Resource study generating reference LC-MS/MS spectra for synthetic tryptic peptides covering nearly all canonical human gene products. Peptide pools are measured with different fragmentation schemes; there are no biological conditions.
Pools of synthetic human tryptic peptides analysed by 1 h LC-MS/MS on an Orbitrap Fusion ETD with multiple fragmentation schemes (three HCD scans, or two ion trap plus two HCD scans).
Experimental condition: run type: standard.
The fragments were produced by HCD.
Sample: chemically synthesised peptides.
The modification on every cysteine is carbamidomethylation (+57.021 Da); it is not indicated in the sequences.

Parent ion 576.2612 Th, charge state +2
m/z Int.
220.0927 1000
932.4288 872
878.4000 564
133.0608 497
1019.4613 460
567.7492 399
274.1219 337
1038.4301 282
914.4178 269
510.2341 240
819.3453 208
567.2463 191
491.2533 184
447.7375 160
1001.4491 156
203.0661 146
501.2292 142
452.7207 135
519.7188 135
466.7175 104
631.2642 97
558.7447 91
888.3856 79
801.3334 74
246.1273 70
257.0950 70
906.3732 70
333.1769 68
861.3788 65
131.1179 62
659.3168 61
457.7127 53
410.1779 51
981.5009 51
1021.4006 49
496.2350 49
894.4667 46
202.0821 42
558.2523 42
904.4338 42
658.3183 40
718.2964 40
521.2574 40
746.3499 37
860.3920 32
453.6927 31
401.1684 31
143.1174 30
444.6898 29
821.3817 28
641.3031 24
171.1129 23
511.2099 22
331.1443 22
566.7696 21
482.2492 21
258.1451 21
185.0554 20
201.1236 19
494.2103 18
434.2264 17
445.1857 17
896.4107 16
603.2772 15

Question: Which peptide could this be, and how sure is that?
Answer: ICGYHSTISN - 0.99

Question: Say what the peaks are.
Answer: y(1) (133.06), IS internal (201.12), y(2)-18 (202.08), y(2)-17 (203.07), y(2) (220.09), a(2) (246.13), b(2) (274.12), b(3) (331.14), y(3) (333.18), b(7)-18^2 (401.17), b(7)^2 (410.18), y(4) (434.23), GYHS internal (445.19), b(8)-18^2 (457.71), b(8)^2 (466.72), b(4) (494.21), b(9)-18^2 (501.23), b(9)^2 (510.23), y(9)-17^2 (511.21), y(9)^2 (519.72), y(5) (521.26), prec-17^2 (567.75), b(5) (631.26), y(6) (658.32), b(6) (718.30), b(7)-18 (801.33), b(7) (819.35), y(7) (821.38), y(8)-18 (860.39), y(8)-17 (861.38), y(8) (878.40), a(8) (904.43), b(8)-18 (914.42), b(8) (932.43), b(9)-18 (1001.45), b(9) (1019.46), y(9)-17 (1021.40), y(9) (1038.43)

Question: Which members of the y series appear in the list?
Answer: y1, y2, y3, y4, y5, y6, y7, y8 and y9.

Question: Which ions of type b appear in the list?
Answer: b2, b3, b4, b5, b6, b7, b8 and b9.